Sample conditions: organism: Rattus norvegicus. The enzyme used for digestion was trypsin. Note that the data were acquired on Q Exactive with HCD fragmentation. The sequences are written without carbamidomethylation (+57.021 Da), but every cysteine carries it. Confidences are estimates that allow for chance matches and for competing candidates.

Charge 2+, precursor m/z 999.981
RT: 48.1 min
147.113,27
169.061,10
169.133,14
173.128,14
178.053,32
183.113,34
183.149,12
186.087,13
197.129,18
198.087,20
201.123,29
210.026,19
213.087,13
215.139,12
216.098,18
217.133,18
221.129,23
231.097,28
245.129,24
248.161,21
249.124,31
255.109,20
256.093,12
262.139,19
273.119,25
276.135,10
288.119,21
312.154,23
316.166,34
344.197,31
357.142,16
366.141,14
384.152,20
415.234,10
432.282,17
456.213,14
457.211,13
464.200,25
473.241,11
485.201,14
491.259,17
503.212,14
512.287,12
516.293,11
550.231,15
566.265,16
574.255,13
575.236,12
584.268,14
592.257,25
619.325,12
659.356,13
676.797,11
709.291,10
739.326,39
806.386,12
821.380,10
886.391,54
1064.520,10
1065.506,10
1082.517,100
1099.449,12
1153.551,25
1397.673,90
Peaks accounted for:
y1 147.113
y2 262.139
y4 464.200
y5 592.257
y6 739.326
y7 886.391
y9 1082.517
y10 1153.551
y12 1397.673
b2 201.123
y5-NH3 575.236
b2-H2O 183.113
b3-H2O 312.154
b5-H2O 456.213
b6-H2O 584.268
a2 173.128
internal-PV-CO 169.133
internal-PV 197.129
internal-SQ-H2O 198.087
internal-TE-H2O 213.087
internal-SQ 216.098
internal-PF-CO 217.133
internal-TE 231.097
internal-PF 245.129
internal-GSQ-H2O 255.109
internal-GSQ 273.119
internal-FQ 276.135
internal-TEG 288.119
internal-PFA 316.166
internal-PVF 344.197
internal-FAPV 415.234
internal-PFAPV 512.287
internal-PVFFQ 619.325
internal-PFAPVF 659.356
Plausible peptides:
1. VTEGSQPFAPVFFQSDDK | 99%
Chemical formula: C91H131N21O30
Share of listed intensity explained: 66%
Bond coverage: 10 of 17
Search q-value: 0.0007
Observed mass: 1997.947 Da
Order not fixed by the main ion series: V1-T2, E3-Q6, P7-F8, P10-V11, S15-D16